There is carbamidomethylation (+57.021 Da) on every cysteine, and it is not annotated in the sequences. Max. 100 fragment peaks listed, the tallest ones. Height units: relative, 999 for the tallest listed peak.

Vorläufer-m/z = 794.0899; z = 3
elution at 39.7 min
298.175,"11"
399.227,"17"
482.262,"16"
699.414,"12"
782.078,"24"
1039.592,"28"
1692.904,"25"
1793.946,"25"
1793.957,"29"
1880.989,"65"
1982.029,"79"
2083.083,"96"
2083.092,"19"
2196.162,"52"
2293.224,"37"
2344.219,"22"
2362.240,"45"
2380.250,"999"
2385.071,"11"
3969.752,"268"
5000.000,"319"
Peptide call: SPLTTSTGGHSLTTPDKNVTLPR (prob. 90%)
Modifications: none
Elemental formula: C101H170N30O36
Error: +3.6 ppm
Backbone bonds with an ion: 9 of 22
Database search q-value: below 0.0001
Stretches of unproven order: G8-T14, P15-K17, N18-R23
Fragment annotation:
ion	m/z
y6	699.414
y9	1039.592
y16	1692.904
y17	1793.946
y18	1880.989
y19	1982.029
y20	2083.083
y21	2196.162
y22	2293.224
b3	298.175
b4	399.227
b5-H2O	482.262
precursor	2380.250

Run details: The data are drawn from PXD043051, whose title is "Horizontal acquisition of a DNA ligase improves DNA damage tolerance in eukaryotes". The sample originates from Adineta vaga. Sample details: material: whole animal soluble protein extract. Peptides were produced with trypsin as the protease. Analysis was carried out on timsTOF Pro.